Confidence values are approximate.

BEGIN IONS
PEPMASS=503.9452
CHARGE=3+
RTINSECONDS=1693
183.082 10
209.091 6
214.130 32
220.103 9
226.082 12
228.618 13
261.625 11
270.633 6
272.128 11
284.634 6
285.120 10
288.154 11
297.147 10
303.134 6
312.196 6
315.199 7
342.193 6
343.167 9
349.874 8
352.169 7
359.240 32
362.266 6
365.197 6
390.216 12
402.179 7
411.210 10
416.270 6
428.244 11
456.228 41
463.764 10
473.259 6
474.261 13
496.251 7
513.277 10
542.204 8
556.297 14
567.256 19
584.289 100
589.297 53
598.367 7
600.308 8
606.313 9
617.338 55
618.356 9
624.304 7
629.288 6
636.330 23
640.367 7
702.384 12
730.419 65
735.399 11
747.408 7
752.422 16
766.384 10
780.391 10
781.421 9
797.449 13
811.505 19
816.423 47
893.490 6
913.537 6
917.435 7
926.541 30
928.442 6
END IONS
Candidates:
#1 RGQNQPVLNITNR (prob. 99%)
PTMs: none; Chemical formula: C62H108N24O20; Theoretical neutral mass: 1508.8172 Da; Error: -2.2 ppm; Share of listed intensity explained: 42%; Bonds covered: 7 of 12; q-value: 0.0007
Ion assignments:
b2	214.130
b4-NH3++	220.103
b4++	228.618
b3	342.193
y3	390.216
b4	456.228
a5	556.297
b5-NH3	567.256
b5	584.289
y5-NH3	600.308
y5	617.338
y6	730.419
b8	893.490
y8	926.541

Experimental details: Organism(s): Rattus norvegicus. Recorded for this sample: strain: Sprague-Dawley; material: liver tissue. The digest was prepared with trypsin. Which instrument? impact II.